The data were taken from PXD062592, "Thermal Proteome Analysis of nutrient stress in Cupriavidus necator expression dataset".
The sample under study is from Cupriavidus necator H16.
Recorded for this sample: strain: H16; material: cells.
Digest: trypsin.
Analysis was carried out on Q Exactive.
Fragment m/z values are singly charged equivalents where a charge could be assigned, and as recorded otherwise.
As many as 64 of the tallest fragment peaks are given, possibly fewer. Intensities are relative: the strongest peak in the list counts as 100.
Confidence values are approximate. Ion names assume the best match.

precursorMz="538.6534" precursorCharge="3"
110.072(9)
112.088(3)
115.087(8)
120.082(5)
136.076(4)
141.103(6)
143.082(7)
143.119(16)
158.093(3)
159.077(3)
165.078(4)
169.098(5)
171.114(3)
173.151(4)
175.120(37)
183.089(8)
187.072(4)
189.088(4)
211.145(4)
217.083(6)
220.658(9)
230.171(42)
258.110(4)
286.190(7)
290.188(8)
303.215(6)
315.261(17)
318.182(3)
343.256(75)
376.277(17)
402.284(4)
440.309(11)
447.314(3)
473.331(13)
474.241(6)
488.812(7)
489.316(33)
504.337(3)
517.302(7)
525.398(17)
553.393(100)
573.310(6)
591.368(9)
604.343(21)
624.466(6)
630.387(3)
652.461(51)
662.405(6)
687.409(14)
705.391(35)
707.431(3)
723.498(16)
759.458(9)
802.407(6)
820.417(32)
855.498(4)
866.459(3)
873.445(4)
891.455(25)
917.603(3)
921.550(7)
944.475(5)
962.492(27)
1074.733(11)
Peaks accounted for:
230.171 → cleaved tag
376.277 → y1+
504.337 → y2+
517.302 → b3+
591.368 → y3+
630.387 → b4+
662.405 → y4+
687.409 → b5+
759.458 → y5+
855.498 → b7+
Top candidate: [TMT6plex]-VMGIGPAPASQK[TMT6plex]
Posterior probability: 90%
Mods: a TMT 6/10/11-plex tag on the N-terminus and a TMT 6/10/11-plex tag on K12
Monoisotopic mass: 1612.9376 Da
Precursor error: +0.5 ppm
Matched intensity: 13%
Backbone bonds with an ion: 8 of 11
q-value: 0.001
Source protein: Beta-ketoadipyl-CoA thiolase (pcaF, Q0K4S3)
Order taken from the database: V1-G3, P6-A7